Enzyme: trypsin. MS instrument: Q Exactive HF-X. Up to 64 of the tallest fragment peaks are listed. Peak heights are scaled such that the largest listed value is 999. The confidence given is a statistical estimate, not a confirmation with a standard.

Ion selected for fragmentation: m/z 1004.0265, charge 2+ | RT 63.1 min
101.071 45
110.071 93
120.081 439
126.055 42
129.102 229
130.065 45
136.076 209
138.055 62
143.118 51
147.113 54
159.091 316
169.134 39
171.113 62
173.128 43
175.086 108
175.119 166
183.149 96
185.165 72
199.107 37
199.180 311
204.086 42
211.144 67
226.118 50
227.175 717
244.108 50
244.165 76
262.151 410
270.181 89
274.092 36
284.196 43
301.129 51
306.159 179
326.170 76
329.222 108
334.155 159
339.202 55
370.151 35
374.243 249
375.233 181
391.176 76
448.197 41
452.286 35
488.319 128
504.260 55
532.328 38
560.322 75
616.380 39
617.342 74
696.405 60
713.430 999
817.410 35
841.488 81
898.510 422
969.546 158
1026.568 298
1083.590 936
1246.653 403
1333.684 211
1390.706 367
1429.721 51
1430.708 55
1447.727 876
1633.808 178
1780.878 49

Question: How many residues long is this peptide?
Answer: Residues: 19.

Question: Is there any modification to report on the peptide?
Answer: None.

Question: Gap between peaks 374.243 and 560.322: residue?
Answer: The gap amounts to 186.079; the matching residue is tryptophan (W) at residue mass 186.079.

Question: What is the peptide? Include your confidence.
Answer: LLFWGGSYGGAGQPQLISR
Confidence: confident

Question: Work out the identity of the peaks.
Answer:
mz,ion
101.07,Imm-Q
120.08,Imm-F
136.08,Imm-Y
159.09,Imm-W
175.12,y1+
199.18,a2+
226.12,int QP
227.18,b2+
244.11,int WG
262.15,y2+
301.13,int WGG
306.16,int FW-CO
334.16,int FW
339.20,int PQL
374.24,b3+
375.23,y3+
391.18,int FWG
448.20,int FWGG
452.29,int PQLI
488.32,y4+
504.26,int LFWG
532.33,a4+
560.32,b4+
616.38,y5+
617.34,b5+
696.41,y6-NH3+
713.43,y6+
817.41,y16++
841.49,y7+
898.51,y8+
969.55,y9+
1026.57,y10+
1083.59,y11+
1246.65,y12+
1333.68,y13+
1390.71,y14+
1429.72,y15-H2O+
1430.71,y15-NH3+
1447.73,y15+
1633.81,y16+
1780.88,y17+

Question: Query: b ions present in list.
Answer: b2, b3, b4 and b5.

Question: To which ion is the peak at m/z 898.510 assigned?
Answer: m/z 898.510 is y8+: the last 8 residues (GQPQLISR), charge 1+.

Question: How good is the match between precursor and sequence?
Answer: Using the theoretical m/z of 1004.0260, one obtains an error of +0.5 ppm.

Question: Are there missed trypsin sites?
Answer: No site was missed.